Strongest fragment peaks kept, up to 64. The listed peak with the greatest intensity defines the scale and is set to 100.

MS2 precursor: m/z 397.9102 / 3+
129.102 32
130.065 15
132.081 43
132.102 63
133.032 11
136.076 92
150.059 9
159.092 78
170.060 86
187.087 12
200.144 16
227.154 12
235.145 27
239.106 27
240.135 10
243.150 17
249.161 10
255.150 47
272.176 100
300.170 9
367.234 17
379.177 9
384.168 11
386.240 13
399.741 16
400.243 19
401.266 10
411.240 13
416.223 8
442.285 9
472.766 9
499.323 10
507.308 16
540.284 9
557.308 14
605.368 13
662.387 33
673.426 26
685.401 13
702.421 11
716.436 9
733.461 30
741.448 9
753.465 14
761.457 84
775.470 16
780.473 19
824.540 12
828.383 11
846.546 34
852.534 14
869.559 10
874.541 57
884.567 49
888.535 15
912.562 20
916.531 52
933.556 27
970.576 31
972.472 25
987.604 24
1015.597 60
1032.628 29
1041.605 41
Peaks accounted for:
132.102,y1
507.308,y4
300.170,b2
557.308,b4
685.401,b5
399.741,b6++
874.541,y7-H2O
411.240,b3-NH3
540.284,b4-NH3
780.473,b6-H2O
472.766,b7-NH3++
272.176,a2
386.240,int(KEK)
499.323,int(IKEK)
136.076,imm. Y
159.092,imm. W
First choice: WIKEKIYVL
Probability: 99%
Theoretical neutral mass: 1190.7063 Da
Precursor mass error: +2.0 ppm
Protein's organism: Homo sapiens
Neutral mass: 1190.709 Da

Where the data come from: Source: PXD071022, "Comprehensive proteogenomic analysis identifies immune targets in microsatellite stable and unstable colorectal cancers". The sample is from Homo sapiens. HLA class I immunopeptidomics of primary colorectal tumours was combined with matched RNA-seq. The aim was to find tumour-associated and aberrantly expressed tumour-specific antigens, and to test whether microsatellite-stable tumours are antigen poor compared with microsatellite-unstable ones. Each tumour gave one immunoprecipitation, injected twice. Digestion protocol: none (no protease). For these measurements the instrument was Orbitrap Ascend.